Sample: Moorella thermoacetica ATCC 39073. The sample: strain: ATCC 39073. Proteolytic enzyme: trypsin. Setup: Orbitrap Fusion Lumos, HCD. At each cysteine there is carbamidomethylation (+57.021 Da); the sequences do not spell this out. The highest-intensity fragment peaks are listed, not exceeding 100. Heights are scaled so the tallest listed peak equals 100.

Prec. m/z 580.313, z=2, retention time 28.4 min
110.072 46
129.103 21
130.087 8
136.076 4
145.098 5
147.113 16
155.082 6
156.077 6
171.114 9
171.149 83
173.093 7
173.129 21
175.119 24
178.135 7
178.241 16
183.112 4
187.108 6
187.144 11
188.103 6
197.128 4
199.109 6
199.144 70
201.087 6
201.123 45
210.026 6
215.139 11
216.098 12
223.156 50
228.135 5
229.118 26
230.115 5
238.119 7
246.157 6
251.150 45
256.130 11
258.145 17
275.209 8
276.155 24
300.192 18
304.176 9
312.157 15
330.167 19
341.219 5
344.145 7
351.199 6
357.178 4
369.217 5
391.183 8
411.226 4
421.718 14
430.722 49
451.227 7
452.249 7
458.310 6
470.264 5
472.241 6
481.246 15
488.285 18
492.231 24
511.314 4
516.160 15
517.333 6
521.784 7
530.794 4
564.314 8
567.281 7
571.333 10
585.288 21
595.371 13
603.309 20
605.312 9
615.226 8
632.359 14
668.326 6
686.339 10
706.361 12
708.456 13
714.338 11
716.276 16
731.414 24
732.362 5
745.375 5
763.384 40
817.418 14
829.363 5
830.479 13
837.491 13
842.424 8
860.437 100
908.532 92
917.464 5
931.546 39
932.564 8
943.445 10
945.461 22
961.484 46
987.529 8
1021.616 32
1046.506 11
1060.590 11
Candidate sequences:
1. VVTPGTITDEK (99%)
Modified residues: none; Elemental formula: C50H86N12O19; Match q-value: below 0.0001
Peak labels:
y1-H2O 129.103
y1-NH3 130.087
y1 147.113
a2 171.149
b2 199.144
internal TPG-H2O 238.119
internal TPG 256.130
y2-H2O 258.145
y2 276.155
b3 300.192
internal ITD-H2O 312.157
internal ITD 330.167
internal TPGT 357.178
internal PGTI 369.217
y3 391.183
y8-H2O++ 421.718
y8++ 430.722
internal PGTIT 470.264
y9-H2O++ 472.241
y9++ 481.246
y4 492.231
internal PGTITD 585.288
y5 605.312
y6 706.361
y7-H2O 745.375
y7 763.384
y8-H2O 842.424
y8 860.437
y9 961.484
Probably co-isolated: HLAELHLVAR (2+), giving y1 175.119, y2 246.157, b2 251.150, b4 451.227, y4 458.310, b5 564.314, y5 595.371, y6 708.456, y7 837.491, y8 908.532, y9 1021.616